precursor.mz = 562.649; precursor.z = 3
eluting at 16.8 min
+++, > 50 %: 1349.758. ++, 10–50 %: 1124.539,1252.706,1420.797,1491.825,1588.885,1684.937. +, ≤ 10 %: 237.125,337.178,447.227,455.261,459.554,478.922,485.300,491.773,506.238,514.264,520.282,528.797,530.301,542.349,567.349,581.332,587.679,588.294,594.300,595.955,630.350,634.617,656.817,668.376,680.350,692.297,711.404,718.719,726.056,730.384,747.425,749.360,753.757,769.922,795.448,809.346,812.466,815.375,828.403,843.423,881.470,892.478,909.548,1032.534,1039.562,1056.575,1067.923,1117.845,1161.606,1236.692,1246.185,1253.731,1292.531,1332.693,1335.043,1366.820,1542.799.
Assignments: 812.466: y7, 455.261: y8++, 1056.575: y9, 528.797: y9++, 1252.706: y11, 1349.758: y12, 1420.797: y13, 1491.825: y14, 1588.885: y15, 530.301: y15+++, 337.178: b4, 630.350: b7, 795.448: y7-NH3, 892.478: y8-NH3, 1039.562: y9-NH3, 520.282: y9-NH3++, 581.332: int PEVRV
Call: PPAAPPVFPEVRVRPG
Probability: 99%
Alternative assignments: none found
Formula: C79H124N22O19 | Calculated monoisotopic mass: 1684.9413 Da | Intensity explained: 58% | Backbone bonds with an ion: 8 of 15 | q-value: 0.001 | Source protein: G protein-regulated inducer of neurite outgrowth 1 (Gprin1, A0A8I6AJM0) | Protein positions: 785-800 | Protein's organism: Rattus norvegicus | Neutral mass: 1684.925 Da | Order taken from the database: P6-V7, E10-G16

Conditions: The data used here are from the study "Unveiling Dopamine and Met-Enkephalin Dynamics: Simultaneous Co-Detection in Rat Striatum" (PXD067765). Sample origin: Rattus norvegicus. Sample details: material: striatal slice releasate; extract: C18 microbead capture. Sample preparation did not include digestion with a protease. Data were collected on timsTOF Pro 2.